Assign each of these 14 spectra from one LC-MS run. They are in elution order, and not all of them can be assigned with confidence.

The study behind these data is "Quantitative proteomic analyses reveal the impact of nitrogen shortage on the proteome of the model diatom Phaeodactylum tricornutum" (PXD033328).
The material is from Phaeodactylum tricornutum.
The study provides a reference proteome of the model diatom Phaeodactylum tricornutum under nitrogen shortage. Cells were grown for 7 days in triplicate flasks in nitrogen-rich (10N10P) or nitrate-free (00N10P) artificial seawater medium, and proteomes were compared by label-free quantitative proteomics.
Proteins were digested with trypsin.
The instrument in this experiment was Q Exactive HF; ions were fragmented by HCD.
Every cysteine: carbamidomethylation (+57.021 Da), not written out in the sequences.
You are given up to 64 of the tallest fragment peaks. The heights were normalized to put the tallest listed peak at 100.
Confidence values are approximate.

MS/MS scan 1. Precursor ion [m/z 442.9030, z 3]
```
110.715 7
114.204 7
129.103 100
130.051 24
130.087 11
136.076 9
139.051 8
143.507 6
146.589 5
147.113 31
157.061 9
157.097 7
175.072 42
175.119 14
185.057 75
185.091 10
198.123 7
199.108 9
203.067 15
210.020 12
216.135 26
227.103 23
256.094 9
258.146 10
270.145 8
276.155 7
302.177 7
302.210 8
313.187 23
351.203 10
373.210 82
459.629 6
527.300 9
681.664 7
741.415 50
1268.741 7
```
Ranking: {"DSAPSKPATVPEK": "fairly confident"}
Ions assigned: 147.113 y1, 276.155 y2, 373.210 y3, 741.415 y7, 527.300 y10++, 203.067 b2, 129.103 y1-H2O, 130.087 y1-NH3, 258.146 y2-H2O, 185.057 b2-H2O, 256.094 b3-H2O, 175.072 a2, 157.097 internal PS-CO, 185.091 internal PS, 198.123 internal SK-H2O, 199.108 internal PE-CO, 216.135 internal SK, 227.103 internal PE, 270.145 internal PAT, 313.187 internal PSK

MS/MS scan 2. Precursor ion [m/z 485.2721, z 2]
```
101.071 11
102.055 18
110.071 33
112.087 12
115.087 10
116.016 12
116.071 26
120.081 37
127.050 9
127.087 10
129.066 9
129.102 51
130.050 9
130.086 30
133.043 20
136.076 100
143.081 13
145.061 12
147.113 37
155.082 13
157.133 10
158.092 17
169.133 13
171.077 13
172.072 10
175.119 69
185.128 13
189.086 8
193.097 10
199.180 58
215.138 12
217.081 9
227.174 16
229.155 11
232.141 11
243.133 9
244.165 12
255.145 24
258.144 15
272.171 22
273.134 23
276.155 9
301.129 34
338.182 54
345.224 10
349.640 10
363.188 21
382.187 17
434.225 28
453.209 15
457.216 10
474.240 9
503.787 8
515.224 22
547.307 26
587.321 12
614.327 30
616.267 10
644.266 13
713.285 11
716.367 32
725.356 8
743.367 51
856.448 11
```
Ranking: {"LLEEGGVPR": "fairly confident"}
Ions assigned: 175.119 y1, 272.171 y2, 614.327 y6, 743.367 y7, 856.448 y8, 227.174 b2, 158.092 y1-NH3, 255.145 y2-NH3, 725.356 y7-H2O, 199.180 a2, 102.055 immonium E, 112.087 immonium R-NH3

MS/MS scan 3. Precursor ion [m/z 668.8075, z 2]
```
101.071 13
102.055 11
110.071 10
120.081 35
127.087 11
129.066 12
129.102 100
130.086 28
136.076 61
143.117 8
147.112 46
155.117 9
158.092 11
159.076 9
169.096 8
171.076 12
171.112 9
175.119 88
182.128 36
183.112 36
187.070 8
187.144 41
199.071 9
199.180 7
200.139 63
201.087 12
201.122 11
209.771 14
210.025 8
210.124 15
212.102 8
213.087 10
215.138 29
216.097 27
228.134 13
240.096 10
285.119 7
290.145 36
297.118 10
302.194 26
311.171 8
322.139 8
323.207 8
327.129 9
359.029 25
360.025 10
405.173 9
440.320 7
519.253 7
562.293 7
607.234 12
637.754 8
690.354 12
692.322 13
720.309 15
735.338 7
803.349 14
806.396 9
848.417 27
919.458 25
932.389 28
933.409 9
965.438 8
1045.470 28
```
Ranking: {"QVIEM[Oxidation]LSDDDR": "fairly confident"}
Ions assigned: 175.119 y1, 290.145 y2, 405.173 y3, 607.234 y5, 720.309 y6, 228.134 b2, 158.092 y1-NH3, 803.349 y7-CH4SO, 932.389 y8-CH4SO, 210.124 b2-H2O, 323.207 b3-H2O, 101.071 a1, 200.139 a2, 102.055 immonium E

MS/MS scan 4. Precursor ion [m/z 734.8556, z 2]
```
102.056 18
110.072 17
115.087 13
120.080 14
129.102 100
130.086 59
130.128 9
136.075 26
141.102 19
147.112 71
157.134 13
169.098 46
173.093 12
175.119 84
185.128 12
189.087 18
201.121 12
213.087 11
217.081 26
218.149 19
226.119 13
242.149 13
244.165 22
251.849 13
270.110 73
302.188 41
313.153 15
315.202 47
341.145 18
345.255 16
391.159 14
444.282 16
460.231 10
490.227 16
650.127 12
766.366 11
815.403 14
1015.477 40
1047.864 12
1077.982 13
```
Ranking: {"DGPALEAHESFPAK": "fairly confident"}
Ions assigned: 147.112 y1, 218.149 y2, 315.202 y3, 815.403 y7, 1015.477 y9, 270.110 b3, 341.145 b4, 129.102 y1-H2O, 130.086 y1-NH3, 201.121 y2-NH3, 313.153 a4, 226.119 internal GPA, 102.056 immonium E, 110.072 immonium H, 120.080 immonium F

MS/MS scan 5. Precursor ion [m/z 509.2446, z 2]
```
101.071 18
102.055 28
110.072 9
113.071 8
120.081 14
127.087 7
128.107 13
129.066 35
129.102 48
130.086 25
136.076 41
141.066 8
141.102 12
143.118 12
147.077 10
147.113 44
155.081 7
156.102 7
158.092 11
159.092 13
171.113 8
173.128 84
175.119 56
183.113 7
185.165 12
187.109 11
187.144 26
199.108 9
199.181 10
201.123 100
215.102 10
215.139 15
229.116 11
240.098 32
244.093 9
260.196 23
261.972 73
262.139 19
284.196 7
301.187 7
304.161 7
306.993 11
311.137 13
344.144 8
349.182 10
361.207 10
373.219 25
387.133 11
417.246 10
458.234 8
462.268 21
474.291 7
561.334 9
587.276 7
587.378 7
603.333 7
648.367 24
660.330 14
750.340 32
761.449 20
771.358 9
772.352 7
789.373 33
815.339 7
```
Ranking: {"DIENELER": "fairly confident"}
Ions assigned: 175.119 y1, 304.161 y2, 417.246 y3, 660.330 y5, 789.373 y6, 229.116 b2, 158.092 y1-NH3, 771.358 y6-H2O, 772.352 y6-NH3, 201.123 a2, 102.055 immonium E

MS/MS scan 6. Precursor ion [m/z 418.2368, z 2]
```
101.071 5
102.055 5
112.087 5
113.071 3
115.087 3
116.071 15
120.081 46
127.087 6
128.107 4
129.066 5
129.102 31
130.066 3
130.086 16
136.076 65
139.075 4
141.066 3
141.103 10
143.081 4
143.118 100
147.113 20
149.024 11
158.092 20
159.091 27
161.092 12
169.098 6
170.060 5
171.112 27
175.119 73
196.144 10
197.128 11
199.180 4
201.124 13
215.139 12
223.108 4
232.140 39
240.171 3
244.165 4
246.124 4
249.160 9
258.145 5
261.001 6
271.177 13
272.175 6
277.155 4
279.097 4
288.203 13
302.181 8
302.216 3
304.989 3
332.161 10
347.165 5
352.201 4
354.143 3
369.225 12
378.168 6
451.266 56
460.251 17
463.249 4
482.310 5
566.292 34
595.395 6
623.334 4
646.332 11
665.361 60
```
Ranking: {"AVVDYIR": "fairly confident"}
Ions assigned: 175.119 y1, 288.203 y2, 451.266 y3, 566.292 y4, 665.361 y5, 171.112 b2, 158.092 y1-NH3, 271.177 y2-NH3, 143.118 a2, 249.160 internal YI-CO, 277.155 internal YI, 279.097 internal DY, 378.168 internal VDY, 112.087 immonium R-NH3, 136.076 immonium Y

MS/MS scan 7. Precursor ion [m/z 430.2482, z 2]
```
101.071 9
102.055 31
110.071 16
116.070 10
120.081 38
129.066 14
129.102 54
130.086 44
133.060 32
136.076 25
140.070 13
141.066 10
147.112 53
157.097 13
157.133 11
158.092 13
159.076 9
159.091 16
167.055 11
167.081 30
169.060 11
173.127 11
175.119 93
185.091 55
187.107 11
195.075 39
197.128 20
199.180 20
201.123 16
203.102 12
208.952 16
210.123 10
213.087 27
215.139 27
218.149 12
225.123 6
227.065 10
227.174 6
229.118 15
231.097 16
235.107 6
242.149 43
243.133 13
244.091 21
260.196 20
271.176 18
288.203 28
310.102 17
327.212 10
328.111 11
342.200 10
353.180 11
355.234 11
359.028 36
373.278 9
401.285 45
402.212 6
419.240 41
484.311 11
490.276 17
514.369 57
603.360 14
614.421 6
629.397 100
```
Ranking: {"ETVELLR": "doubtful"}
Ions assigned: 175.119 y1, 288.203 y2, 401.285 y3, 629.397 y5, 231.097 b2, 158.092 y1-NH3, 271.176 y2-NH3, 213.087 b2-H2O, 102.055 a1, 203.102 a2, 342.200 internal VEL

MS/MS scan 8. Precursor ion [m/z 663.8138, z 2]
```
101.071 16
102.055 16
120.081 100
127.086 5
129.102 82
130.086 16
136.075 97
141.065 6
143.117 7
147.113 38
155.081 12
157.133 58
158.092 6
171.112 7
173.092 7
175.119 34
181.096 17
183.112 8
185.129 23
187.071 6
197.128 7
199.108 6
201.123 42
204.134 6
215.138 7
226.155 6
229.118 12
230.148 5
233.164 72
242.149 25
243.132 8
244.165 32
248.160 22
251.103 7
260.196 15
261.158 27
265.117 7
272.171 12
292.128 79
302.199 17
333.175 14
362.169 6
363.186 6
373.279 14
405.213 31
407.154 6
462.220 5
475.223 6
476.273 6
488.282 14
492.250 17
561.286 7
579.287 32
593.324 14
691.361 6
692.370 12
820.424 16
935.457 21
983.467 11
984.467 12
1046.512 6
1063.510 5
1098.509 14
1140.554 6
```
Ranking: {"EVYDQLSPGYR": "fairly confident"}
Ions assigned: 175.119 y1, 492.250 y4, 579.287 y5, 692.370 y6, 820.424 y7, 935.457 y8, 1098.509 y9, 229.118 b2, 158.092 y1-NH3, 475.223 y4-NH3, 102.055 a1, 201.123 a2, 407.154 internal YDQ, 101.071 immonium Q, 136.075 immonium Y

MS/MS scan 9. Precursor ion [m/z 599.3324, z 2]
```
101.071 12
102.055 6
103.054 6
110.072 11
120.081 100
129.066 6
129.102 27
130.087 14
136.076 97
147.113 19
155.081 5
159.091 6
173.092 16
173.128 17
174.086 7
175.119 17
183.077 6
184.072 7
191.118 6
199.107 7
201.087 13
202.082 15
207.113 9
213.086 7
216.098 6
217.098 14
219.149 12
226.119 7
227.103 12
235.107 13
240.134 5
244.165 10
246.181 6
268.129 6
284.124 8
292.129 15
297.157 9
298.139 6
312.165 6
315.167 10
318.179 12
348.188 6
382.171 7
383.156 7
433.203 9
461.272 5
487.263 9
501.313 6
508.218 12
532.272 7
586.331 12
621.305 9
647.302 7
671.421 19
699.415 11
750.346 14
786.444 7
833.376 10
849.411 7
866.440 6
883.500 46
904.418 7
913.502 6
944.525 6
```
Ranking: {"QGVDVIVGTPGR": "fairly confident"}
Ions assigned: 175.119 y1, 487.263 y5, 586.331 y6, 699.415 y7, 913.502 y9, 312.165 y3-NH3, 268.129 b3-NH3, 382.171 b4-H2O, 383.156 b4-NH3, 101.071 a1
Another precursor seems to contribute: NSLPDAVVVQR (2+), giving 202.082 b2, 315.167 b3, 501.313 y4, 671.421 y6, 786.444 y7, 883.500 y8

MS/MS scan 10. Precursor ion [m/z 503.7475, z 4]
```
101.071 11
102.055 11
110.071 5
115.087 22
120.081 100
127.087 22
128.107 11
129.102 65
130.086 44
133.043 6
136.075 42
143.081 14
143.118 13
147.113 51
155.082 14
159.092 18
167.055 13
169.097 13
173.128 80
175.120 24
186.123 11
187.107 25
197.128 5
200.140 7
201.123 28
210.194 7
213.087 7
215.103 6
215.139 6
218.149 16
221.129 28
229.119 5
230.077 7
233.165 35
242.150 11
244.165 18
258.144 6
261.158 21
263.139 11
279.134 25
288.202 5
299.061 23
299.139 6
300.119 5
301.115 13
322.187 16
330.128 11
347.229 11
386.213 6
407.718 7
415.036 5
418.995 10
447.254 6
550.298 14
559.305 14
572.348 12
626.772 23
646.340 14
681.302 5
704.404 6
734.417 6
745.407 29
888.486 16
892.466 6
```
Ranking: {"EWDYSRMRQIADSVGAK": "leaning"}
Ions assigned: 147.113 y1, 218.149 y2, 888.486 y9, 626.772 b9++, 129.102 y1-H2O, 130.086 y1-NH3, 200.140 y2-H2O, 201.123 y2-NH3, 258.144 y3-NH3, 102.055 a1, 101.071 immonium Q, 136.075 immonium Y, 159.092 immonium W

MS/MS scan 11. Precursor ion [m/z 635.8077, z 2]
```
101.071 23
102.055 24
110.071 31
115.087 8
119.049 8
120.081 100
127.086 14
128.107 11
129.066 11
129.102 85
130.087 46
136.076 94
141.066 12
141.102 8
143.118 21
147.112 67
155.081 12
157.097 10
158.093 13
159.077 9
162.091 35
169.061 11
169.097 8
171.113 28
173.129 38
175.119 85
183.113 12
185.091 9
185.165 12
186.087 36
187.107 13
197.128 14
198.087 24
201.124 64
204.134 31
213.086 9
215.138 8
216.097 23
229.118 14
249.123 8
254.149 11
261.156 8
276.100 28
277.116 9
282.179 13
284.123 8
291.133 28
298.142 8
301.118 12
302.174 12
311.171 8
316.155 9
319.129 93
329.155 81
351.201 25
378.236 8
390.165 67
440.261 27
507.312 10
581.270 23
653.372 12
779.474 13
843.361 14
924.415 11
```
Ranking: {"QSLVFDQYDR": "leaning"}
Ions assigned: 175.119 y1, 581.270 y4, 843.361 y6, 216.097 b2, 158.093 y1-NH3, 924.415 y7-H2O, 198.087 b2-H2O, 311.171 b3-H2O, 101.071 a1, 120.081 immonium F, 136.076 immonium Y

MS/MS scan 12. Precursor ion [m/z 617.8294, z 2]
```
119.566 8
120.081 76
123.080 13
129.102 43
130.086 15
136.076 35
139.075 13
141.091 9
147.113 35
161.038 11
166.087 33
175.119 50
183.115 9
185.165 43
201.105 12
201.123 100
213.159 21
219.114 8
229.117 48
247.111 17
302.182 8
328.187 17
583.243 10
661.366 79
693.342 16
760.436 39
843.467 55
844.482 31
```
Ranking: {"DLVM[Oxidation]VPLFER": "fairly confident"}
Ions assigned: 175.119 y1, 661.366 y5, 760.436 y6, 229.117 b2, 328.187 b3, 843.467 y7-CH4SO, 201.123 a2, 185.165 internal LV-CO, 213.159 internal LV, 219.114 internal VM[Oxidation]-CO, 247.111 internal VM[Oxidation], 120.081 immonium F

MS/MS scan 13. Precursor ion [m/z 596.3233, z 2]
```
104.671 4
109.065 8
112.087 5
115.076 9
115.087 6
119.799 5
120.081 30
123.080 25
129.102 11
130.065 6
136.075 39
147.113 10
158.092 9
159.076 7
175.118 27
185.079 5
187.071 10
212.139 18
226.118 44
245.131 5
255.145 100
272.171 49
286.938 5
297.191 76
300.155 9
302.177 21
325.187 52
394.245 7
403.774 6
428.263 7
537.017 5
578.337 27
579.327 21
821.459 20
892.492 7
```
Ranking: {"DALAYVAEALR": "tentative"}
Ions assigned: 175.118 y1, 821.459 y7, 892.492 y8, 187.071 b2, 300.155 b3, 158.092 y1-NH3, 159.076 a2, 112.087 immonium R-NH3, 136.075 immonium Y

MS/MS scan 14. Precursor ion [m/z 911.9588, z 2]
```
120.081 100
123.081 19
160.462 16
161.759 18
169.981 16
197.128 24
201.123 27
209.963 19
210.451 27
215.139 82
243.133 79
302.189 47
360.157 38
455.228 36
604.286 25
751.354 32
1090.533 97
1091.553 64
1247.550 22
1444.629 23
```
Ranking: {"EIFTELPLEFAAEADK": "fairly confident"}
Ions assigned: 604.286 y6, 751.354 y7, 1090.533 y10, 243.133 b2, 215.139 a2, 120.081 immonium F